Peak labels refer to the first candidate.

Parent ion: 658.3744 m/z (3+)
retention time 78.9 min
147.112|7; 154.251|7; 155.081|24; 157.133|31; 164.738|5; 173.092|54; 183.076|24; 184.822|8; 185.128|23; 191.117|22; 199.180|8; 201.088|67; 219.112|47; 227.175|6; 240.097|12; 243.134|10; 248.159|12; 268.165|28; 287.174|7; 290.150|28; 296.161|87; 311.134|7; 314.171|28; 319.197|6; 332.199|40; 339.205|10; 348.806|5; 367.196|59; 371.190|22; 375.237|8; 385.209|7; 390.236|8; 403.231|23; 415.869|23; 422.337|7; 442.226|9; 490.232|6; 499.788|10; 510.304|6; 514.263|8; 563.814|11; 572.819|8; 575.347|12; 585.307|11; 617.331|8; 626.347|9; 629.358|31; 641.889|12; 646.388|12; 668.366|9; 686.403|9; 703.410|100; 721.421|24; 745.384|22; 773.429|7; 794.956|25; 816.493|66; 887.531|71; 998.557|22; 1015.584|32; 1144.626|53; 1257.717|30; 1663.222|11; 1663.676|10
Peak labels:
ion	m/z
y1	147.112
y2	248.159
y3	319.197
y4	390.236
y5	575.347
y6	646.388
y7	703.410
y8	816.493
y9	887.531
y10	1015.584
y11	1144.626
y11²⁺	572.819
y12	1257.717
y12²⁺	629.358
y14²⁺	721.421
y15²⁺	794.956
b2	201.088
b3	314.171
b4	385.209
y10-NH3	998.557
y10-NH3²⁺	499.788
y11-H2O²⁺	563.814
b2-H2O	183.076
b3-H2O	296.161
b4-H2O	367.196
b5-H2O	514.263
b6-H2O	585.307
a2	173.092
AL-CO internal	157.133
AL internal	185.128
AF-CO internal	191.117
IL-CO internal	199.180
AF internal	219.112
IL internal	227.175
LE internal	243.134
AFA internal	290.150
LAF internal	332.199
LEQ internal	371.190
ALAF internal	403.231
LEQA internal	442.226
Assignment: EALAFAILEQALGAK[+57.0215]AATK, fairly confident, 90%
PTMs: carbamidomethylation on K15
Formula: C89H149N23O27
Precursor mass error: +1.0 ppm
Explained intensity: 82%
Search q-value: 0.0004
Protein match: AT02348p (UQCR-C2, Q9VV75)
Protein positions: 272-290
Organism: Drosophila melanogaster
Observed mass: 1972.101 Da

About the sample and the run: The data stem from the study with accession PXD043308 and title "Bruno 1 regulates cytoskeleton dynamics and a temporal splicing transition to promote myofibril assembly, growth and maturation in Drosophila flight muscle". The biological material was derived from Drosophila melanogaster. Conditions of this sample: material: flight muscle. The peptides come from proteins digested with trypsin. The peptide ions were fragmented by HCD; the mass spectrometer was Q Exactive HF.